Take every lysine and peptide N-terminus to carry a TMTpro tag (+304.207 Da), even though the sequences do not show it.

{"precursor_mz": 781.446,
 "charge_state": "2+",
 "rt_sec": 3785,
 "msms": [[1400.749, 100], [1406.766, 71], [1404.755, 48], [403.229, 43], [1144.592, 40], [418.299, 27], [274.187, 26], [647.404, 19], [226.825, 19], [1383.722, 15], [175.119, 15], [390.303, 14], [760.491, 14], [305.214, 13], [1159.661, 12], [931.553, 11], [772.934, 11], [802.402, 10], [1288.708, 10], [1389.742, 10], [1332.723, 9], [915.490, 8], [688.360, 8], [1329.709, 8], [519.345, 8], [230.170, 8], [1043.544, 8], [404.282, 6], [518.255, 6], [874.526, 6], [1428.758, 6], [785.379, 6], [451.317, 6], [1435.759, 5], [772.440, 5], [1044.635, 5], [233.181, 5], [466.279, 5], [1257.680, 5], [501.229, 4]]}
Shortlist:
1. ITQINGIDEVR | 99%
Mods: only the fixed ones | Theoretical neutral mass: 1560.8796 Da | Matched intensity: 50% | Backbone bonds with an ion: 10 of 10 | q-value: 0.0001 | Residues whose order the peaks leave open: none
Assigned peaks: 175.119 [y1], 274.187 [y2], 403.229 [y3], 518.255 [y4], 688.360 [y6], 802.402 [y7], 915.490 [y8], 1043.544 [y9], 1144.592 [y10], 418.299 [b1], 519.345 [b2], 647.404 [b3], 760.491 [b4], 874.526 [b5], 931.553 [b6], 1044.635 [b7], 1159.661 [b8], 1288.708 [b9], 501.229 [y4-17], 785.379 [y7-17], 390.303 [a1], 772.440 [precursor-18^2], 772.934 [precursor-17^2], 305.214 [cleaved tag]

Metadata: Proteins were proteolysed with trypsin. The mass spectrometer used for acquisition was Orbitrap Fusion Lumos.